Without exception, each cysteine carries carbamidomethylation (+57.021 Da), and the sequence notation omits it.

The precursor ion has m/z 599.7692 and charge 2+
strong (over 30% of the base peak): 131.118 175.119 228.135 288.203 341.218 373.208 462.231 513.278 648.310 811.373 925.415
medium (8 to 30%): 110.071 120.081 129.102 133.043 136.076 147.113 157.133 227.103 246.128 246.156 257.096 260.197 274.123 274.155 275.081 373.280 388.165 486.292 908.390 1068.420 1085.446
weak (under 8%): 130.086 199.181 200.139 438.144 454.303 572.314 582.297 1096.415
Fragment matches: 175.119 -> y1 | 246.156 -> y2 | 462.231 -> y4 | 648.310 -> y5 | 811.373 -> y6 | 925.415 -> y7 | 1085.446 -> y8 | 274.123 -> b2 | 388.165 -> b3 | 908.390 -> y7-NH3 | 1068.420 -> y8-NH3 | 246.128 -> a2 | 438.144 -> int. CNY | 133.043 -> imm. C(cam) | 136.076 -> imm. Y
ID: LCNYWSEAR (99%)
Modified residues: only the fixed ones
Chemical formula: C52H75N15O16S
Bond coverage: 7 of 8

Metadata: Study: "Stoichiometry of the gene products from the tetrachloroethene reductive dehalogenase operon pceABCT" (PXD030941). Species of origin: Dehalobacter restrictus. The protease used was trypsin. Tandem mass spectra were obtained on Orbitrap Exploris 480 by means of HCD fragmentation.